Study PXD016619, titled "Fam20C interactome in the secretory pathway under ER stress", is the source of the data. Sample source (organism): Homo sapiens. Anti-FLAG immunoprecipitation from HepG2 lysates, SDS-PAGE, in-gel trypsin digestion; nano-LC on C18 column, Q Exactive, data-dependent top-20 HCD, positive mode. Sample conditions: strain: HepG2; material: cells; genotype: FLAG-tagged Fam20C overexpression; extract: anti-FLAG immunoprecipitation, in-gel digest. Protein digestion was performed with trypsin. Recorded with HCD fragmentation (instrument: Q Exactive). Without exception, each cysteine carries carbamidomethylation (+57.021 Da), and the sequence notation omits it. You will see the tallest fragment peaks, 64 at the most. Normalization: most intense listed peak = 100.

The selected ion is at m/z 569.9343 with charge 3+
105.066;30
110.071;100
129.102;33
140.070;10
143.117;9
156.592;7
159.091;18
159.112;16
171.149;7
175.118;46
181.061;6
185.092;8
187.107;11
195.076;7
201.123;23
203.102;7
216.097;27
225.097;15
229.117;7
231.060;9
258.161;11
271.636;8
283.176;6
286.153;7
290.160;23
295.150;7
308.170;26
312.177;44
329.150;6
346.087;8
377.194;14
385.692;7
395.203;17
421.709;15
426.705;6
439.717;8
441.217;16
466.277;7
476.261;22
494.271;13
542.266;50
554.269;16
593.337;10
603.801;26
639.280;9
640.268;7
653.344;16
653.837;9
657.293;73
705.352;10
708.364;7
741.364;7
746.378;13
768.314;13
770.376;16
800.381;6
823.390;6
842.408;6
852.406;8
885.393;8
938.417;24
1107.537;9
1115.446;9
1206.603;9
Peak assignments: 110.07 is imm H, 143.12 is a2+, 156.59 is y2++, 159.11 is int SV-CO, 175.12 is y1+, 187.11 is int SV, 201.12 is int DL-CO, 225.10 is int HS, 229.12 is int DL, 231.06 is int DD, 271.64 is y4++, 290.16 is b3-H2O+, 295.15 is y2-NH3+, 308.17 is b3+, 312.18 is y2+, 329.15 is y5++, 346.09 is int DDD, 377.19 is b4-H2O+, 385.69 is y6++, 395.20 is b4+, 441.22 is y3+, 466.28 is a5+, 476.26 is b5-H2O+, 494.27 is b5+, 542.27 is y4+, 593.34 is b6+, 639.28 is y5-H2O+, 640.27 is y5-NH3+, 657.29 is y5+, 708.36 is b7+, 770.38 is y6+, 823.39 is b8+, 938.42 is b9+, 1115.45 is y9+
Peptide matches:
1) GLHSVVDDDLDTEHR, 0.99
Molecular formula: C70H110N22O28 | Calculated monoisotopic mass: 1706.7860 Da | Mass error: -2.9 ppm | Bond coverage: 12 of 14 | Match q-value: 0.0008 | Source protein: Extracellular serine/threonine protein kinase FAM20C (FAM20C, Q8IXL6) | Protein's organism: Homo sapiens | Cleavage: one end was not made by the enzyme | Order taken from the database: G1-H3